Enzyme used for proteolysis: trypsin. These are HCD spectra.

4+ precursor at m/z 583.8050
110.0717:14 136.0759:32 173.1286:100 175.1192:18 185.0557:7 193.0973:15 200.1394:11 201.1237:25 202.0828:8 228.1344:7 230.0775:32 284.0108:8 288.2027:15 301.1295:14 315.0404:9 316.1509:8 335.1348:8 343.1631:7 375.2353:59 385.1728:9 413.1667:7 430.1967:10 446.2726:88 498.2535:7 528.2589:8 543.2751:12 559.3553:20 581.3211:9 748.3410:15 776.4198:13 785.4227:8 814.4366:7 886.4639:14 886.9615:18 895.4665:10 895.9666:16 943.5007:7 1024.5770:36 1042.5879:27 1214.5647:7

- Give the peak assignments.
  - 110.0717: H immonium
- 136.0759: Y immonium
- 173.1286: a2+
- 175.1192: y1+
- 200.1394: internal NL-CO
- 201.1237: b2+
- 202.0828: internal DN-CO
- 228.1344: internal NL
- 230.0775: internal DN
- 288.2027: y2+
- 301.1295: internal YH
- 316.1509: b3+
- 335.1348: internal GYN
- 343.1631: internal LDN
- 375.2353: y3+
- 413.1667: b4-NH3+
- 430.1967: b4+
- 446.2726: y4+
- 528.2589: internal NLYH
- 543.2751: b5+
- 559.3553: y5+
- 581.3211: y11-H2O++
- 776.4198: y14-H2O++
- 785.4227: y14++
- 814.4366: y8-H2O+
- 886.4639: y16-H2O++
- 886.9615: y16-H2O++ iso1
- 895.4665: y16++
- 895.9666: y16++ iso1
- 943.5007: y17-NH3++
- 1024.5770: y10-H2O+
- 1042.5879: y10+

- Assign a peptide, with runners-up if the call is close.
  SLDNLGYNLYHPLGSELASIR (prob. 99%)